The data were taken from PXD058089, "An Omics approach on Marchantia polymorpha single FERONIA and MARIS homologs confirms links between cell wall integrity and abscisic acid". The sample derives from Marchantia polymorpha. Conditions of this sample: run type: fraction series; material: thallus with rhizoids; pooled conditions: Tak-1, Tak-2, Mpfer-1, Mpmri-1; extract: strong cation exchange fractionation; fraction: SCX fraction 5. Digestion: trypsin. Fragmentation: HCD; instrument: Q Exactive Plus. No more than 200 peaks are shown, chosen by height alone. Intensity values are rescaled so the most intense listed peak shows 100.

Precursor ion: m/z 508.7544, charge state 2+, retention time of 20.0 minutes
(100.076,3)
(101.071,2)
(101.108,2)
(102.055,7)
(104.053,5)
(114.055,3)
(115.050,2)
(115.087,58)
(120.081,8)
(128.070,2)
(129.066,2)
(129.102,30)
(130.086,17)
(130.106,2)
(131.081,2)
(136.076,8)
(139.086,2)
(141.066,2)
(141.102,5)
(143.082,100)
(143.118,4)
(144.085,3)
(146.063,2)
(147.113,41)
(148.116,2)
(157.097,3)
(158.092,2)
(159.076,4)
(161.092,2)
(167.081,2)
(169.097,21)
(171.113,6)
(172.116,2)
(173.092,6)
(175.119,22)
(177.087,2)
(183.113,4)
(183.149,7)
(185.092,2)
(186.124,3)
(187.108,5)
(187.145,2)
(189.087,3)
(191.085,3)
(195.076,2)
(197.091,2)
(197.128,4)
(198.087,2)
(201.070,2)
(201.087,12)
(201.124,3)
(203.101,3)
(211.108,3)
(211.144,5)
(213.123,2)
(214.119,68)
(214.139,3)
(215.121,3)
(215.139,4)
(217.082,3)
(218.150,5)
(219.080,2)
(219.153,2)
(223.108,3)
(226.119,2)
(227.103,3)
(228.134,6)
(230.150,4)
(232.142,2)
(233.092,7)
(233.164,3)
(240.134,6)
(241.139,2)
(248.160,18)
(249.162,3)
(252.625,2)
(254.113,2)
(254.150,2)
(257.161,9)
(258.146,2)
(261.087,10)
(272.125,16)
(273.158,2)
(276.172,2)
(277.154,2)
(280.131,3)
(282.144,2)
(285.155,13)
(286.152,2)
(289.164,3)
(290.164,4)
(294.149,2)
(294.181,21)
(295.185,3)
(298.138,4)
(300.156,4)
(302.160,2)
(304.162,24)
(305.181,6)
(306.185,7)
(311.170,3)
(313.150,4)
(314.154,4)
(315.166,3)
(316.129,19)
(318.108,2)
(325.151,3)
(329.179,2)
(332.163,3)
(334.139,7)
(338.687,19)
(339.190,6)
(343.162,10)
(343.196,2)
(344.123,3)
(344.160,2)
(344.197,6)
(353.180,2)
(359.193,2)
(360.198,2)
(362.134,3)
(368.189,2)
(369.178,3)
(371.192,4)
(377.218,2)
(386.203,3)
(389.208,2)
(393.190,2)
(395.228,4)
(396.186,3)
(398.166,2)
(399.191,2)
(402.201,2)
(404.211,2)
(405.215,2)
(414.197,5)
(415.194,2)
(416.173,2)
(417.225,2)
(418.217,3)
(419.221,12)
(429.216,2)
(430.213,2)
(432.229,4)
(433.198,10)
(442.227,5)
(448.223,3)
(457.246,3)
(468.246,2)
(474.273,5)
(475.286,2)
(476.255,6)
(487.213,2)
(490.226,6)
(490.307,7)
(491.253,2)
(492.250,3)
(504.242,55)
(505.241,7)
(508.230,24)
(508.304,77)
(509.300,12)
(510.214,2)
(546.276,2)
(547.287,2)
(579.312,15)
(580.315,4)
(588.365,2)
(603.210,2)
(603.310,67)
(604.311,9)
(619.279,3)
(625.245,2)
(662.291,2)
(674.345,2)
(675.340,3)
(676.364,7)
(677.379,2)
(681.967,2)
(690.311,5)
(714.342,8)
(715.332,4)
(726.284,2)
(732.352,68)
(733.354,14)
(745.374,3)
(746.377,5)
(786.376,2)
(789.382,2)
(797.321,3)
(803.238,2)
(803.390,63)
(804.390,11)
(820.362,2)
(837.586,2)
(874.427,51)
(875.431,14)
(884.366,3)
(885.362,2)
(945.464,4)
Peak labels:
m/z 175.119: y1
m/z 304.162: y2
m/z 504.242: y4
m/z 603.310: y5
m/z 302.160: y5 2+
m/z 732.352: y6
m/z 803.390: y7
m/z 402.201: y7 2+
m/z 874.427: y8
m/z 945.464: y9
m/z 143.082: b2
m/z 214.119: b3
m/z 285.155: b4
m/z 414.197: b5
m/z 158.092: y1-NH3
m/z 286.152: y2-H2O
m/z 415.194: y3-H2O
m/z 416.173: y3-NH3
m/z 487.213: y4-NH3
m/z 714.342: y6-H2O
m/z 715.332: y6-NH3
m/z 393.190: y7-H2O 2+
m/z 396.186: b5-H2O
m/z 115.087: a2
m/z 186.124: a3
m/z 257.161: a4
m/z 386.203: a5
m/z 143.118: internal VA-CO
m/z 171.113: internal VA
m/z 173.092: internal AE-CO
m/z 201.087: internal AE
m/z 254.113: internal AAE-H2O
m/z 272.125: internal AAE
m/z 282.144: internal AEV-H2O
m/z 300.156: internal AEV
m/z 343.162: internal AAAE
m/z 371.192: internal AAEV
m/z 102.055: Imm-E
m/z 144.085: b2 M+1
m/z 172.116: internal VA M+1
m/z 215.121: b3 M+1
m/z 505.241: y4 M+1
m/z 604.311: y5 M+1
m/z 733.354: y6 M+1
m/z 804.390: y7 M+1
m/z 875.431: y8 M+1
Putative IDs:
1) AAAAEVAEER	0.99
Mods: none; Formula: C41H69N13O17; Monoisotopic mass: 1015.4934 Da; Precursor mass error: +0.8 ppm; Matched intensity: 50%; Cleavages seen: 8 of 9; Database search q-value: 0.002; From protein: Large ribosomal subunit protein uL5c (AXG93_3256s1100, A0A176VLP2); Observed mass: 1015.494 Da; Termini: one end was not made by the enzyme; Stretches of unproven order: A7-E8